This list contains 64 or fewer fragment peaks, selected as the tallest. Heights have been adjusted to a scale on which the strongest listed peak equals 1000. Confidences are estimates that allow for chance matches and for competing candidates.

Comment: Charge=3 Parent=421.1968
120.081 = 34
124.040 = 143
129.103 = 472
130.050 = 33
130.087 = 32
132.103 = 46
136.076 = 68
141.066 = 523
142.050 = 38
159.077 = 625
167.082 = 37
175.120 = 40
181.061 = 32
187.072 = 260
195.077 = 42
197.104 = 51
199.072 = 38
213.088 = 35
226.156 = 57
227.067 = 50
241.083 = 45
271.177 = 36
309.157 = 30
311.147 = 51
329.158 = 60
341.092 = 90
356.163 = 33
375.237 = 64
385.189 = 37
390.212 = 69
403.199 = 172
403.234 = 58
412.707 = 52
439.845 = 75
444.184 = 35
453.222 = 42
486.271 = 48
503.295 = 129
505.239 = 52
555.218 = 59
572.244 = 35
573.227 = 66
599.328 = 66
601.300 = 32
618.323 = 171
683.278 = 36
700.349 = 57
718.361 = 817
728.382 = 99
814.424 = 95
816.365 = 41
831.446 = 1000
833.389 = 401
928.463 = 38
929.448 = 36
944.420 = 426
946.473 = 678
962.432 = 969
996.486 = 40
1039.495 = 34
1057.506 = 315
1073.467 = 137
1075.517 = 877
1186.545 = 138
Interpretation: GEEDGRDQSRL
Reliability: very strong, 99%
Alternative assignments: none found
Modified residues: none
Intensity explained: 45%
Cleavages seen: 7 of 10
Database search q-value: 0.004
Annotated peaks:
831.446 → y7
1075.517 → y9
946.473 → y8
159.077 → a2
1057.506 → y9-18
187.072 → b2
618.323 → y5
1186.545 → y10-18
503.295 → y4
814.424 → y7-17
375.237 → y3
329.158 → DGR internal
486.271 → y4-17
132.103 → y1
928.463 → y8-18
929.448 → y8-17
271.177 → y2-17
444.184 → b8^2
601.300 → y5-17

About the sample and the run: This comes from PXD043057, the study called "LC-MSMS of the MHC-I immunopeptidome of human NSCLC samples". The sample originates from Homo sapiens. Conditions of this sample: material: lung tumor tissue; clinical group: non-small cell lung carcinoma; extract: MHC class I immunoprecipitation (W6/32), eluted peptides. Take into account that no protease digestion was applied to these peptides. These spectra were measured on orbitrap.